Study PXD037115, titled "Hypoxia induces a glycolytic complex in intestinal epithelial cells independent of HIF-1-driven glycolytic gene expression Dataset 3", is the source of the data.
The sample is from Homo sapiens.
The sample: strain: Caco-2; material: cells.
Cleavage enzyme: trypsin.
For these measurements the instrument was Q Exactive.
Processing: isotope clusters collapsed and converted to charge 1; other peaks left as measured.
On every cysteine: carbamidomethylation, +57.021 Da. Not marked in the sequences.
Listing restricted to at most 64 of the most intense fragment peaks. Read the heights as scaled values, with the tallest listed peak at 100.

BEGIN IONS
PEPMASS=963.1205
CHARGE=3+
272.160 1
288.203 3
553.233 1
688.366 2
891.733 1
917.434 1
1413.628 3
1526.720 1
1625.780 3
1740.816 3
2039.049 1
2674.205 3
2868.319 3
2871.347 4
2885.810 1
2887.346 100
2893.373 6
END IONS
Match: TLGLYGKDQQEAALVDMVNDGVEDLR and a calcium ion in place of two protons (+37.947 Da), position not fixed by the fragments
Match confidence: 0.40
Alternative assignments: nothing close
Neutral mass: 2886.340 Da
Peak assignments: 272.160 [b3], 288.203 [y2], 688.366 [y6], 917.434 [y8], 1413.628 [b13], 1526.720 [b14], 1625.780 [b15], 1740.816 [b16], 2887.346 [p]